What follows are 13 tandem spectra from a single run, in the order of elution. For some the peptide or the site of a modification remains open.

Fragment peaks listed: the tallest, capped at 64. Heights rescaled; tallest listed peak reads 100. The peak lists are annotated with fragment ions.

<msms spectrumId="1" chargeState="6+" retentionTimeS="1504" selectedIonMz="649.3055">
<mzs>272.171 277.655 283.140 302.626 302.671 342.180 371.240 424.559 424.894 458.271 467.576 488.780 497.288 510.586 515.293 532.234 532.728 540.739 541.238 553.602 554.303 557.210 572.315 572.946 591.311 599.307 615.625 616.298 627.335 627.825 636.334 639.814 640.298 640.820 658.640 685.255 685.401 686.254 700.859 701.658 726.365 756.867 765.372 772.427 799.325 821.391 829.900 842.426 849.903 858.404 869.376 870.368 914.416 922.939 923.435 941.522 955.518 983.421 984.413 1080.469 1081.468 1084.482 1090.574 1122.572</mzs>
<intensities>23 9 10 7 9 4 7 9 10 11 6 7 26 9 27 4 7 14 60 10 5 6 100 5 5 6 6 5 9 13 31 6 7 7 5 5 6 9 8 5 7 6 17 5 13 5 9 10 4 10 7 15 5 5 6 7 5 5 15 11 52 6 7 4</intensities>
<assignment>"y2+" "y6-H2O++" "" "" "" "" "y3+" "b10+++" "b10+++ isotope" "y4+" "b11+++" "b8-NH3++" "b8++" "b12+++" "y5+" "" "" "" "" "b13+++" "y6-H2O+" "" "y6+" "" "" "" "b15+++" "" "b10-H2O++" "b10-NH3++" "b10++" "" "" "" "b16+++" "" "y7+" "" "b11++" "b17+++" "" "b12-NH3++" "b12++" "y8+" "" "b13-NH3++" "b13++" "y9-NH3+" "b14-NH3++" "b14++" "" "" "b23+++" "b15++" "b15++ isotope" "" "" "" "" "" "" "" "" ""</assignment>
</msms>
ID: RRRPVNVDYDEEEGEEEDEGIHSTSTSSLGGSVPR as its M+2 isotope (99%)
Monoisotopic mass: 3887.7794 Da; Bond coverage: 17 of 34; Protein: Lamin dm0 (EmuJ_000973500, A0A068YB74); Organism: Echinococcus multilocularis; Observed mass: 3889.789 Da (M+2 peak)

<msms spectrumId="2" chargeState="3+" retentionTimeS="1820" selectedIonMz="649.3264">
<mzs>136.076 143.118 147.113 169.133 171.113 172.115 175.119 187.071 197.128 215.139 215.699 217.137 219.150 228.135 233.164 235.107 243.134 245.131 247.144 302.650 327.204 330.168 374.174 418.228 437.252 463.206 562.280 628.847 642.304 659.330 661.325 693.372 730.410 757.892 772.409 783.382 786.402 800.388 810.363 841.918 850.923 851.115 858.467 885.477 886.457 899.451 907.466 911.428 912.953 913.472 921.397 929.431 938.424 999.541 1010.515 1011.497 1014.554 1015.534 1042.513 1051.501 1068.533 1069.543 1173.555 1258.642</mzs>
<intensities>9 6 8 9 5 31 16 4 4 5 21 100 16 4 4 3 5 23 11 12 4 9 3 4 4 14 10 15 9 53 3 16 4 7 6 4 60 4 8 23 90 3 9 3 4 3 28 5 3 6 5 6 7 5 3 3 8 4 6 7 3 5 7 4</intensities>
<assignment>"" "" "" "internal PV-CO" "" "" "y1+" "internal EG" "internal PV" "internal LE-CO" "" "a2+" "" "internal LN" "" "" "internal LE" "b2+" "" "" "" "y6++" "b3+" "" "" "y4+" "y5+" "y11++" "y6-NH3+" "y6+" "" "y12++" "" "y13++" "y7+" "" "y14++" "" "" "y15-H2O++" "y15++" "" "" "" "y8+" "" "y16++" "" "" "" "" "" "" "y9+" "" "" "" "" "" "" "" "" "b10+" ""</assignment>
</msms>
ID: MLEGEETRLNIPVGC(+57.02)AR as its M+1 isotope (99%)
Monoisotopic mass: 1943.9557 Da; Bond coverage: 13 of 16; Protein: Lamin dm0 (EmuJ_000973500, A0A068YB74); Organism: Echinococcus multilocularis; Observed mass: 1944.957 Da (M+1 peak)

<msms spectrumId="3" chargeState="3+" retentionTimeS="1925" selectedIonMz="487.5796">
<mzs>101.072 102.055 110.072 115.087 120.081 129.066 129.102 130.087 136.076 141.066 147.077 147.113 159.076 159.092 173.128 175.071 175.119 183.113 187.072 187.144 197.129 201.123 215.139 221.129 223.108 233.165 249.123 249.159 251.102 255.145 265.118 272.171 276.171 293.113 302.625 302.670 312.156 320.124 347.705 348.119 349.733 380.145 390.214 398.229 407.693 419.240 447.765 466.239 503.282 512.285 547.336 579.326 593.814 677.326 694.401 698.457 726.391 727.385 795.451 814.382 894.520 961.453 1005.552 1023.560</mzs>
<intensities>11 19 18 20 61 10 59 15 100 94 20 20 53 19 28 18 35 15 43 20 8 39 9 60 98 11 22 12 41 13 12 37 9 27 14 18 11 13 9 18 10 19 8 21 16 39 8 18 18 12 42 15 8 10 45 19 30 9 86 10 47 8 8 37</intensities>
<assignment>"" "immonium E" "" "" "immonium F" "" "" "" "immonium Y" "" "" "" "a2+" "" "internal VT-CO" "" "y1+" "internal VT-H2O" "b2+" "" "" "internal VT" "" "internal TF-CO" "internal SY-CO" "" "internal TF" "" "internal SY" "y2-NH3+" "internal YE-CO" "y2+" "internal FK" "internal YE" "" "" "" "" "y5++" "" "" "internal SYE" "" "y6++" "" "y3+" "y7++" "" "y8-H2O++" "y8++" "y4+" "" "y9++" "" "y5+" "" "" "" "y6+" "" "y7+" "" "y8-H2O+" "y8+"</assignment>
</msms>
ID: ADSYEVTFKFPR as its M+1 isotope (99%)
Monoisotopic mass: 1458.7143 Da; Bond coverage: 10 of 11; Protein: Lamin dm0 (EmuJ_000973500, A0A068YB74); Organism: Echinococcus multilocularis; Observed mass: 1459.717 Da (M+1 peak)

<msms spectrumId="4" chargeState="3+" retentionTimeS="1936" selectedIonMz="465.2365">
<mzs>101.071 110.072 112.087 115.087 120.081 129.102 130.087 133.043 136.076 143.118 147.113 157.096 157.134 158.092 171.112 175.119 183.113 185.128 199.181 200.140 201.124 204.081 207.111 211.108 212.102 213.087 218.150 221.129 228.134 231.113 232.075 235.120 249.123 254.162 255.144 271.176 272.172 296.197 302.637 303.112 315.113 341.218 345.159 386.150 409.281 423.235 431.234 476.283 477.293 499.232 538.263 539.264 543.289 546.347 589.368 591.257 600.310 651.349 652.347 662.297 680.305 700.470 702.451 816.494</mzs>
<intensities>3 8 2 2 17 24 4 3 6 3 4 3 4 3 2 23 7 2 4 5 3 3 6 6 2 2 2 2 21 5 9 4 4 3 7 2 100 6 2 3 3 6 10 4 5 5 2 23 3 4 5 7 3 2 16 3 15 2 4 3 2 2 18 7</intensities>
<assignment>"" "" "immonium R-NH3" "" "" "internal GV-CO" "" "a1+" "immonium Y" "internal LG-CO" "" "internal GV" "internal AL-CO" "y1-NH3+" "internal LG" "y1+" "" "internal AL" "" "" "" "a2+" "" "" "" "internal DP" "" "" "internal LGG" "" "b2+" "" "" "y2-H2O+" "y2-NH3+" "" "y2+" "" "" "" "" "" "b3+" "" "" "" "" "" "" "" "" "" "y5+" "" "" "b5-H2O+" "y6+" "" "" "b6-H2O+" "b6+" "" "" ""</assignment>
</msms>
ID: C(+57.02)ALYTALGGVDPR as its M+1 isotope (99%)
Monoisotopic mass: 1391.6867 Da; Bond coverage: 7 of 12; Protein: NADP dependent malic enzyme (EmuJ_000695200, A0A068Y3R1); Organism: Echinococcus multilocularis; Observed mass: 1392.688 Da (M+1 peak)

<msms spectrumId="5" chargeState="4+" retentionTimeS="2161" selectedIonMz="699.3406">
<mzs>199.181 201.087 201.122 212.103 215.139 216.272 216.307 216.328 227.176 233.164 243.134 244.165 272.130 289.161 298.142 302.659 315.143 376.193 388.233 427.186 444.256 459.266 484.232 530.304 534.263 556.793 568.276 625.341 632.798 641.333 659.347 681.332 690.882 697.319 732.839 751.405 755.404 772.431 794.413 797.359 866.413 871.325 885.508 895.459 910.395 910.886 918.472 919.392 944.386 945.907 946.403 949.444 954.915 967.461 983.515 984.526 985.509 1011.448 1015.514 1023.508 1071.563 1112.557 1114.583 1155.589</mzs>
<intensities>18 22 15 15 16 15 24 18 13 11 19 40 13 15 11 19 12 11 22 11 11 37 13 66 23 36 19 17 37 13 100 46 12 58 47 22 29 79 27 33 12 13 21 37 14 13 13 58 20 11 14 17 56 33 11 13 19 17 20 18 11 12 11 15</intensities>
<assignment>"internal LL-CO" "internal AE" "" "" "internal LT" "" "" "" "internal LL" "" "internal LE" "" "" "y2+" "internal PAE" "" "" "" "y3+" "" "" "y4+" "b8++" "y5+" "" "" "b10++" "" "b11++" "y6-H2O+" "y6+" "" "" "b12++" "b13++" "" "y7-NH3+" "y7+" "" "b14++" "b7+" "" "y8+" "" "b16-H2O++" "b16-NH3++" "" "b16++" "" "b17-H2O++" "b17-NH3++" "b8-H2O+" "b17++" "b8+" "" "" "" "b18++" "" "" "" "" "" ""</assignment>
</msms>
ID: HSQREDLTPAEEAEEDALLEAAVNR as its M+1 isotope (99%)
Monoisotopic mass: 2792.3213 Da; Bond coverage: 15 of 24; Protein: E3 SUMO protein ligase RanBP2 (EmuJ_000906500, A0A068Y9F1); Organism: Echinococcus multilocularis; Observed mass: 2793.333 Da (M+1 peak)

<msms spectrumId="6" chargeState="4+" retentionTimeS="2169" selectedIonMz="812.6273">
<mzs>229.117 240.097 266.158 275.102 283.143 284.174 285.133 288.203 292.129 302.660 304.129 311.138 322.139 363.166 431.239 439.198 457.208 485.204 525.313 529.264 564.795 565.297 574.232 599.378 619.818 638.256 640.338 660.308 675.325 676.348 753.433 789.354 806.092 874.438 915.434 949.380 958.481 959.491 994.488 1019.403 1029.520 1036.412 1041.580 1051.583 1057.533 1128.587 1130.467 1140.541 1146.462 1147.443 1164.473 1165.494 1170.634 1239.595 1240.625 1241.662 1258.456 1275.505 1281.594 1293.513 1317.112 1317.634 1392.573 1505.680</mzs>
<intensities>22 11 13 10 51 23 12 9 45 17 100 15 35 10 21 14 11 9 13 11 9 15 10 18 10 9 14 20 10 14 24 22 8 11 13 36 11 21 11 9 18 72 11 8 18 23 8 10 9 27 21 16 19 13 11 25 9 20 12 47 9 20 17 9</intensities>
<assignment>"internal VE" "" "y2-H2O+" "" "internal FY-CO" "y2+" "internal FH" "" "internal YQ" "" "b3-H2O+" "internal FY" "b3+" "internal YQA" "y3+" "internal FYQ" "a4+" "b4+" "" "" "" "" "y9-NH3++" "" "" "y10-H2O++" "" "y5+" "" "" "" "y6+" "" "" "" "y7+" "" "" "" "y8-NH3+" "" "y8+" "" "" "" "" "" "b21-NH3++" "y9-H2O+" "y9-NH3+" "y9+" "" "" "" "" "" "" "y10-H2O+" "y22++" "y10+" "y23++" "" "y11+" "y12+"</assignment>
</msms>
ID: SSFYQAGTSSWRPSVVLVEQSC(+57.02)ENDFHK as its M+2 isotope (65%); SSFYQ(+0.98)AGTSSWRPSVVLVEQSC(+57.02)ENDFHK as its M+1 isotope (35%)
The 1 Da shift has two readings: isotope or deamidation.
Protein: Betaine aldehyde dehydrogenase (EmuJ_000904200, A0A068YA49); Organism: Echinococcus multilocularis; Observed mass: 3246.480 Da (M+2 peak)

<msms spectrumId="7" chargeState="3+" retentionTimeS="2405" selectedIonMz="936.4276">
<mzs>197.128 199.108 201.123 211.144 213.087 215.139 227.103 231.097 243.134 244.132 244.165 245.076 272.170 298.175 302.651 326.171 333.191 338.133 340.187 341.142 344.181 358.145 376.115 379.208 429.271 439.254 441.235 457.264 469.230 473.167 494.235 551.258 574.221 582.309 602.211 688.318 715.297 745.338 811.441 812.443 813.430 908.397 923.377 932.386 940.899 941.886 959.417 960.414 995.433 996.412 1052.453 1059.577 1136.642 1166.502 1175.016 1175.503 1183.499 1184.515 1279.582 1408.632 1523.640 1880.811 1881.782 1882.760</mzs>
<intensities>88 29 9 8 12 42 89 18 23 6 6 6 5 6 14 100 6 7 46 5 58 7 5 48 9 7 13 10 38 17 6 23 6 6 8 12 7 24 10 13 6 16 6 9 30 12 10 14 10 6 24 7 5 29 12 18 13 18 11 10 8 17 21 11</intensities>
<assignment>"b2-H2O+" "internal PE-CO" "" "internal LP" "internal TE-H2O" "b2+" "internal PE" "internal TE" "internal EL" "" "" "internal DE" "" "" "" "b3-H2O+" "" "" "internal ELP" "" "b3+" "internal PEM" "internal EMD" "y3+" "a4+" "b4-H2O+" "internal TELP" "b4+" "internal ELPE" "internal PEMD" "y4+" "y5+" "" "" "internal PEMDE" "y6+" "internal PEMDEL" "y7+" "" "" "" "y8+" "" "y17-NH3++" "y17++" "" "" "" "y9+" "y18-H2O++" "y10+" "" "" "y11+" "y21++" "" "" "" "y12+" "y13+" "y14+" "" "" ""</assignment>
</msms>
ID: LTELPELEPEMDELNGSYGHGDGFR as its M+2 isotope (99%)
Monoisotopic mass: 2804.2599 Da; Bond coverage: 16 of 24; Protein: DEAD Asp Glu Ala Asp box polypeptide 21 (EmuJ_000068900, A0A087VXE8); Organism: Echinococcus multilocularis; Observed mass: 2806.261 Da (M+2 peak)

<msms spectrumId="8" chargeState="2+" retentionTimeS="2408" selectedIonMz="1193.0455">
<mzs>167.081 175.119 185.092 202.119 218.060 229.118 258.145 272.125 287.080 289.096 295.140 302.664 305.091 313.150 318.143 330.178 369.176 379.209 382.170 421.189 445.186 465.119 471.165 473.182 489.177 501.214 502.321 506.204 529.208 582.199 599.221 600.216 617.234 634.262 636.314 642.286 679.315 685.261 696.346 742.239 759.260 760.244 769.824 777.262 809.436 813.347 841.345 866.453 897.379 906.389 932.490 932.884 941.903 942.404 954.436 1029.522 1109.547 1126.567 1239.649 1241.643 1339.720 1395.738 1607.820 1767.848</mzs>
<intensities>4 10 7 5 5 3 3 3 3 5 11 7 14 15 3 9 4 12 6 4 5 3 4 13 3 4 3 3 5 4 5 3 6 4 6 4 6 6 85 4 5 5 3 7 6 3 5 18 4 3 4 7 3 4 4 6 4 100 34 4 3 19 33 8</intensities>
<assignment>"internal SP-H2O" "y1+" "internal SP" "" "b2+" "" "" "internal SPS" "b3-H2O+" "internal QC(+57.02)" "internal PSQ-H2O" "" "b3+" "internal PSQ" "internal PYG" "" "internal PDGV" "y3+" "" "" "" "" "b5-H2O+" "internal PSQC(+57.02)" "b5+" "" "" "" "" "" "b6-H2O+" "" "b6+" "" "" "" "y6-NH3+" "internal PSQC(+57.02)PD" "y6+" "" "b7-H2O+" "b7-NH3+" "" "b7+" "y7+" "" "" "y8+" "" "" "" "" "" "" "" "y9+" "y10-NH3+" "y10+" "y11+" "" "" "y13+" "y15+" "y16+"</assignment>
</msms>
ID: C(+57.02)GSPSQC(+57.02)PDGVLPYGLPGYGFR as its M+1 isotope (99%)
Monoisotopic mass: 2383.0725 Da; Bond coverage: 14 of 21; Protein: T-cell immunomodulatory protein (tip, S0ERX7); Organism: Echinococcus multilocularis; Observed mass: 2384.076 Da (M+1 peak)

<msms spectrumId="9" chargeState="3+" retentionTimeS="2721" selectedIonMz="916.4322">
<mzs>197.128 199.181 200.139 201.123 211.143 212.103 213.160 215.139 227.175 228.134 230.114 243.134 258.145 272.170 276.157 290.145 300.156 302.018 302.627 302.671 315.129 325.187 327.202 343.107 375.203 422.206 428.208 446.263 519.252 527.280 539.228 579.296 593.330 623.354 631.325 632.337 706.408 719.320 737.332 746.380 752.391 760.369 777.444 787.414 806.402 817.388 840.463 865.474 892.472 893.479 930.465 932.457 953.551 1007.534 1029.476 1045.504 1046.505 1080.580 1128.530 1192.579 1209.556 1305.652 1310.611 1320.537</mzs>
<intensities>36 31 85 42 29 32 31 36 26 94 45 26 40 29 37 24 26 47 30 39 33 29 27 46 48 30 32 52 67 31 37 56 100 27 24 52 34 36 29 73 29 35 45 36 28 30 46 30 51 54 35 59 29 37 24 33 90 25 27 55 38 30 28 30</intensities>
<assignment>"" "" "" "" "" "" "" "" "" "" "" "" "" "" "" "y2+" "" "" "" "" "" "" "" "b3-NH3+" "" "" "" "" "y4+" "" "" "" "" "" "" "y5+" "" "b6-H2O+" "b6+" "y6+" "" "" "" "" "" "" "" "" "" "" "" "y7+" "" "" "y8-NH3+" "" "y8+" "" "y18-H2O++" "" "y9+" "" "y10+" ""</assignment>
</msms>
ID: QAC(+57.02)LTYITQLEDTYNWNLTQDR as its M+1 isotope (90%)
Monoisotopic mass: 2745.2704 Da; Bond coverage: 9 of 21; Protein: Dystrophins A:C:F:G:H (EmuJ_000067800, A0A087VXD5); Organism: Echinococcus multilocularis; Observed mass: 2746.275 Da (M+1 peak)

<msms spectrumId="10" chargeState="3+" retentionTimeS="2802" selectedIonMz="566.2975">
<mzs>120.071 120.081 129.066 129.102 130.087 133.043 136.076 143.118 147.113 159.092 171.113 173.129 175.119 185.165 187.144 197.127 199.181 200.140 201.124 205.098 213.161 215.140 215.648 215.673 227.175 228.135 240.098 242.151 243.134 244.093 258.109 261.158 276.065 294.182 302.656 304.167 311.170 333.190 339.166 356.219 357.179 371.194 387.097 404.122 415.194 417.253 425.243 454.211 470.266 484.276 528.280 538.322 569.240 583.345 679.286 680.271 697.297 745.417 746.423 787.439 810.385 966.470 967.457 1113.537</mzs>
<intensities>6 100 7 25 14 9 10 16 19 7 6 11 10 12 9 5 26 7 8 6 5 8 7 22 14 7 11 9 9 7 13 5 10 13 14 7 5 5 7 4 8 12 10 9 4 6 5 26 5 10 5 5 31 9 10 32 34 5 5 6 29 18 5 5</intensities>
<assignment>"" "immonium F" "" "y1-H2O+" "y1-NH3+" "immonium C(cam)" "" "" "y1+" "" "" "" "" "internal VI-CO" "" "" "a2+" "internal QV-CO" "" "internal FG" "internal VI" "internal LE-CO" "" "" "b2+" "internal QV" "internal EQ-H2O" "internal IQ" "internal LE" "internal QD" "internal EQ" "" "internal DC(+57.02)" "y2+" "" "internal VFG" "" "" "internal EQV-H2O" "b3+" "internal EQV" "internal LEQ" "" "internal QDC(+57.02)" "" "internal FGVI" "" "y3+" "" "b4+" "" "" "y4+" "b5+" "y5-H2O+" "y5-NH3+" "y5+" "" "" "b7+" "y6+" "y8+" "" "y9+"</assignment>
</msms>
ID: ILEQVFGVIQDC(+57.02)FK as its M+1 isotope (99%)
Monoisotopic mass: 1694.8702 Da; Bond coverage: 12 of 13; Protein: histidine--tRNA ligase (EmuJ_001008100, A0A068YCT0); Organism: Echinococcus multilocularis; Observed mass: 1695.871 Da (M+1 peak)

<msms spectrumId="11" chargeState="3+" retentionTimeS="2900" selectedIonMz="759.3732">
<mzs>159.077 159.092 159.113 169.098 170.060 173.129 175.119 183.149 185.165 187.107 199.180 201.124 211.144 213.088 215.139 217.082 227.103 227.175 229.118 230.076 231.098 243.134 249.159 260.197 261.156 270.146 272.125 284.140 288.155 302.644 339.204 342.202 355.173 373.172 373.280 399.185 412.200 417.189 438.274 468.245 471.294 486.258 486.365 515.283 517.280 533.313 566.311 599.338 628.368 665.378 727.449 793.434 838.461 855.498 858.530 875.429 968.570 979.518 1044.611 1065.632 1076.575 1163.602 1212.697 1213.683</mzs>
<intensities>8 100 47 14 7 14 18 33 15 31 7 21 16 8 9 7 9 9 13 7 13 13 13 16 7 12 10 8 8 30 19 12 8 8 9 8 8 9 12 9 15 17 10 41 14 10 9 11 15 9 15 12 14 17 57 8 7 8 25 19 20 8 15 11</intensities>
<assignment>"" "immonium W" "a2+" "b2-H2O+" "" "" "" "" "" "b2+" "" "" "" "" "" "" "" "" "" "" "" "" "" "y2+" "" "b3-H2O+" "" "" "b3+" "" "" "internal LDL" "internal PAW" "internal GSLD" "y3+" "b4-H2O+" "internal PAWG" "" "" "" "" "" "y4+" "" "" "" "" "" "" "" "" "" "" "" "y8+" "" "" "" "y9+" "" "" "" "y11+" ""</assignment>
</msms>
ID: SVTEWADNC(+57.02)PAWGSLDLILK as its M+1 isotope (85%); something else (15%)
Monoisotopic mass: 2274.0991 Da; Bond coverage: 8 of 19; Protein: Nuclear protein localization protein 4 (EmuJ_001148600, A0A068YNU7); Organism: Echinococcus multilocularis; Observed mass: 2275.098 Da (M+1 peak)

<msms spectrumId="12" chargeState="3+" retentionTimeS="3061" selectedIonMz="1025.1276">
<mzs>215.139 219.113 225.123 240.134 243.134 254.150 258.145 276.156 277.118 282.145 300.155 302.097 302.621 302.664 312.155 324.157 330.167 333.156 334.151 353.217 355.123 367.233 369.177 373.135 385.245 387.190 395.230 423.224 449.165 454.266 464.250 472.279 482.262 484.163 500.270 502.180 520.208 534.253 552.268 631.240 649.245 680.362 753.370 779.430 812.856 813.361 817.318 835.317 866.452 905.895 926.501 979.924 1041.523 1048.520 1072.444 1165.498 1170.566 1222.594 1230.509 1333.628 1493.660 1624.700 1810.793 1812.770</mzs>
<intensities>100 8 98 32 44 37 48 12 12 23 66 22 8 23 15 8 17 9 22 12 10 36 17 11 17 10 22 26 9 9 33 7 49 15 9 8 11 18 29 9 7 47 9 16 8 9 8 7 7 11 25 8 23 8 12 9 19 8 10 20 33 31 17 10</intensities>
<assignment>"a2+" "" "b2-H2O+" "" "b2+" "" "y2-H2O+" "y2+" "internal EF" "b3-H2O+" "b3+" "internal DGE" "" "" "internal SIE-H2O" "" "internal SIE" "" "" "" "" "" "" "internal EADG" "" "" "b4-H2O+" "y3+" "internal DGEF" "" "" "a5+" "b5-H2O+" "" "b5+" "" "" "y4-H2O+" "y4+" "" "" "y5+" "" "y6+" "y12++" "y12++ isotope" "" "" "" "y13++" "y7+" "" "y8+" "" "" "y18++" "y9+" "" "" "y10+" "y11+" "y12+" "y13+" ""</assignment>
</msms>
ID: ELGLSIEADGEFWMC(+57.02)YEDFVKEFEK as its M+2 isotope (99%)
Monoisotopic mass: 3070.3616 Da; Bond coverage: 16 of 24; Protein: Calpain A (EmuJ_000911200, A0A068Y9K5); Organism: Echinococcus multilocularis; Observed mass: 3072.361 Da (M+2 peak)

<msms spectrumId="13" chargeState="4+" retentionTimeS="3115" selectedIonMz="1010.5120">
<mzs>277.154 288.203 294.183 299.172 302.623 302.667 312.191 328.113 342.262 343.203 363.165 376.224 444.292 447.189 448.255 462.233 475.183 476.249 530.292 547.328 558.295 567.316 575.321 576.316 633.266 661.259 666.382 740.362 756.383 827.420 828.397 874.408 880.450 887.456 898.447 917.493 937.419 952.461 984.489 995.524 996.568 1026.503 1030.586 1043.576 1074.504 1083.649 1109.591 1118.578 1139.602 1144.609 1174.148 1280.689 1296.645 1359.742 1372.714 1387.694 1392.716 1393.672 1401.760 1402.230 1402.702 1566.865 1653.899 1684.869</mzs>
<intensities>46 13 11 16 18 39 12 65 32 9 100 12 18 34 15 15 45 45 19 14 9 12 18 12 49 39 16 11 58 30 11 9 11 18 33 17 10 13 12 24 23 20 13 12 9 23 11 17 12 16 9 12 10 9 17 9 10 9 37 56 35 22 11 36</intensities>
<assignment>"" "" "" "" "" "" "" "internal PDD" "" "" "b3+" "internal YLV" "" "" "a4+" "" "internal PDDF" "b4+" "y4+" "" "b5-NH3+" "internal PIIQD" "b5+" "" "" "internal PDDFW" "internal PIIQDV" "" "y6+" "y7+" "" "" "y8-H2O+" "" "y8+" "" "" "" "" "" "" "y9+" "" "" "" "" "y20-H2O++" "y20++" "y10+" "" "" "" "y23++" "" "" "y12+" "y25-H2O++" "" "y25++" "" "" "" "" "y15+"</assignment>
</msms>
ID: AQYLVPDDFWPIIQDVVDTHPSLTFLQAAPEFHAR as its M+2 isotope (85%); AQYLVPDDFWPIIQ(+0.98)DVVDTHPSLTFLQAAPEFHAR as its M+1 isotope (5%)
The 1 Da shift has two readings: isotope or deamidation.
Monoisotopic mass: 4036.0159 Da; Bond coverage: 14 of 34; Protein: Serine:threonine protein phosphatase 2A (EmuJ_000875600, A0A068YFY6); Organism: Echinococcus multilocularis; Observed mass: 4038.019 Da (M+2 peak)

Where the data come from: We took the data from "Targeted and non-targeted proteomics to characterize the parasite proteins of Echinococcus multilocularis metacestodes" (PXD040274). Taxonomy: Echinococcus multilocularis. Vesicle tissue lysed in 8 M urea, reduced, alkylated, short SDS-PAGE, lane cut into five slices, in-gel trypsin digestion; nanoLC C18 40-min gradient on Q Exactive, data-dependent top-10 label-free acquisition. Sample conditions: material: metacestode vesicle tissue; method: nanoLC C18, Q Exactive, data-dependent label-free. Enzymatic digestion was performed using trypsin. Tandem mass spectra were obtained by HCD.